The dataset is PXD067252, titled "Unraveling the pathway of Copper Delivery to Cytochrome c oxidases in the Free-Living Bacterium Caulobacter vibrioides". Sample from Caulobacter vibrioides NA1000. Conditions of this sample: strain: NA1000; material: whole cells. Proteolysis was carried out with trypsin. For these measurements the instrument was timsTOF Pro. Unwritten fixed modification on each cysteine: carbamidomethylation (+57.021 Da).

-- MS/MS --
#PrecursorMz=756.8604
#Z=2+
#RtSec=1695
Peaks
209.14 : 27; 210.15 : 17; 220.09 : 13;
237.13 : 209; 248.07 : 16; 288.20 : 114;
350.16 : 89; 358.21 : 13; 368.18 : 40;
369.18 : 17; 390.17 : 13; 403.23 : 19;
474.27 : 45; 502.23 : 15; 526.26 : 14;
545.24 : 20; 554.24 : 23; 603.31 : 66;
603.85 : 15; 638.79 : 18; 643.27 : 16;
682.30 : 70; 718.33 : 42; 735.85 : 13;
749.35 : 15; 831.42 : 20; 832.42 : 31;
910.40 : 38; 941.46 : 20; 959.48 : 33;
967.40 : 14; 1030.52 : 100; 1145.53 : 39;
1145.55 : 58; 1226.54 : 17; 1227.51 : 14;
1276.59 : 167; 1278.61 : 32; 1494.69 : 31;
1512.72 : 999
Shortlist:
  HVMDAQIDEADLR, probability 99%
Elemental formula: C62H101N19O23S
Monoisotopic mass: 1511.7038 Da
Precursor mass error: +1.6 ppm
Matched intensity: 84%
Bonds covered: 10 of 12
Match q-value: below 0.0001
Order not shown by the fragments: H1-V2, L12-R13
Identified fragments: 237.13 (b2), 288.20 (y2), 350.16 (b3-H2O), 368.18 (b3), 403.23 (y3), 474.27 (y4), 554.24 (b5), 603.31 (y5), 638.79 (y11²⁺), 682.30 (b6), 718.33 (y6), 831.42 (y7), 910.40 (b8), 941.46 (y8-H2O), 959.48 (y8), 1030.52 (y9), 1145.53 (y10), 1276.59 (y11), 1512.72 (prec)